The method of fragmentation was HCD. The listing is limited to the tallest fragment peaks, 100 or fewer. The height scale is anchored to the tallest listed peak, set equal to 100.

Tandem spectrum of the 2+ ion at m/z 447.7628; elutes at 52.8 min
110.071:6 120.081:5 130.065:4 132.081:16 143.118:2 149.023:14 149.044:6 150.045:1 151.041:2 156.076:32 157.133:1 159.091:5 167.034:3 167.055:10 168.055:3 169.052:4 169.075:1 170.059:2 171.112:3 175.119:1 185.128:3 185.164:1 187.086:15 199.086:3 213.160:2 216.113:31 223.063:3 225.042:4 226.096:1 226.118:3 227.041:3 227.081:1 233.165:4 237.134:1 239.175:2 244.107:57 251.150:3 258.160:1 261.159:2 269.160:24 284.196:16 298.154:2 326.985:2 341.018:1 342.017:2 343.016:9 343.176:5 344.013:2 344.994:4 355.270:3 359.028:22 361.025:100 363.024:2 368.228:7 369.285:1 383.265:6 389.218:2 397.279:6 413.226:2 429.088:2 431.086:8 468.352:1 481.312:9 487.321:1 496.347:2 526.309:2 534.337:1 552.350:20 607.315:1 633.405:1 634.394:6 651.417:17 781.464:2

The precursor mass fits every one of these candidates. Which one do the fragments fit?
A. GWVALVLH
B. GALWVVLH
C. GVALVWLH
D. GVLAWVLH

A (GWVALVLH).

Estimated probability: 99%
Identified fragments: Imm-H = 110.071, y1 = 156.076, Imm-W = 159.091, a2 = 216.113, b2-H2O = 226.096, b2 = 244.107, y2-H2O = 251.150, y2 = 269.160, int(VAL) = 284.196, b3 = 343.176, y3 = 368.228, int(VALV) = 383.265, int(ALVL) = 397.279, y4 = 481.312, y5 = 552.350, y6 = 651.417